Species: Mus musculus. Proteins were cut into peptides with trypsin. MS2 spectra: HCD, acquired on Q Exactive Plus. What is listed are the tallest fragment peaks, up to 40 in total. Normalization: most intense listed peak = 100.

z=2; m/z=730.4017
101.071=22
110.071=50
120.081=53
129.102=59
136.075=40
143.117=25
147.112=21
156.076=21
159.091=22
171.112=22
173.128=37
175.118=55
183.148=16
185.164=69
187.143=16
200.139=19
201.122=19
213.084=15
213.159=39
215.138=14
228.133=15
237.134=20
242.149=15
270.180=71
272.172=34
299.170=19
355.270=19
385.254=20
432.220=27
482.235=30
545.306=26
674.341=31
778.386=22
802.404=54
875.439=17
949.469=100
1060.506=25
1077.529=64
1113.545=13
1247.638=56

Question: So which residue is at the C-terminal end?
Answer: Arginine, R.

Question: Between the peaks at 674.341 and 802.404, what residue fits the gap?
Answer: They sit 128.063 apart, and that matches glutamine (Q) (residue mass 128.059).

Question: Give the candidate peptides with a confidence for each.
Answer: VLGLQFQEIQER (near certain)

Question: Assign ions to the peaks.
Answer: 949.469 y7 | 270.180 b3 | 185.164 a2 | 1077.529 y8 | 1247.638 y10 | 175.118 y1 | 802.404 y6 | 120.081 F immonium | 213.159 b2 | 674.341 y5 | 432.220 y3 | 545.306 y4 | 143.117 LG-28 internal | 1060.506 y8-17 | 171.112 LG internal | 101.071 Q immonium | 299.170 GLQ internal | 242.149 LQ internal

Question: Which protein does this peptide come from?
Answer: Guanylate cyclase soluble subunit alpha-2 (Gucy1a2, F8VQK3), residues 159 to 170.

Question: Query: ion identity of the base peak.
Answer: The peak at m/z 949.469 comes from y7, that is, the last 7 residues (FQEIQER), charge 1+.

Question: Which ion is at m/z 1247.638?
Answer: The ion at m/z 1247.638 is y10, corresponding to the last 10 residues (GLQFQEIQER), charge 1+.